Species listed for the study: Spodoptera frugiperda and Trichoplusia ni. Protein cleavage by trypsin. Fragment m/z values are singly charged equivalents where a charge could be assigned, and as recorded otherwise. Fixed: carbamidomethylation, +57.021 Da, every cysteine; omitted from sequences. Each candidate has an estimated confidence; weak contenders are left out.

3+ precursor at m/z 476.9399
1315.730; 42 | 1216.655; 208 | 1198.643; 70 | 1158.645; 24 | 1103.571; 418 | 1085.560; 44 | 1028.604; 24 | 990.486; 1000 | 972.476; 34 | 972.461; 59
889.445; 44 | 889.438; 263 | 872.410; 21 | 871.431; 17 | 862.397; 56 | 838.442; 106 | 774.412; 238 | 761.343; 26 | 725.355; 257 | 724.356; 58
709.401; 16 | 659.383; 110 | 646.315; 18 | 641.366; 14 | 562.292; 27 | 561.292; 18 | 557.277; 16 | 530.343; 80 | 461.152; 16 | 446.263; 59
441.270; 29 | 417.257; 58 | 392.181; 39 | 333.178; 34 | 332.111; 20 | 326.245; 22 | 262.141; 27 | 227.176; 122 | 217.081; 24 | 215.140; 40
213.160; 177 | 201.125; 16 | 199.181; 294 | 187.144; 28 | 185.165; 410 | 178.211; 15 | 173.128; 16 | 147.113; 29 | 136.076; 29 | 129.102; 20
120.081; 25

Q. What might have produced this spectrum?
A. {"IVLLTDDEINRK": "99%"}

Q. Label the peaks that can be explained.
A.
y1-H2O: 129.102
y1: 147.113
a2: 185.165
LT-CO internal: 187.144
LL-CO internal: 199.181
b2: 213.160
LT internal: 215.140
TD internal: 217.081
LL internal: 227.176
b3: 326.245
TDD internal: 332.111
y3: 417.257
TDDE internal: 461.152
y4: 530.343
y5: 659.383
y6: 774.412
y7-H2O: 871.431
y7-NH3: 872.410
y7: 889.438
y8-H2O: 972.476
y8: 990.486
y9-H2O: 1085.560
y9: 1103.571
y10-H2O: 1198.643
y10: 1216.655
y11: 1315.730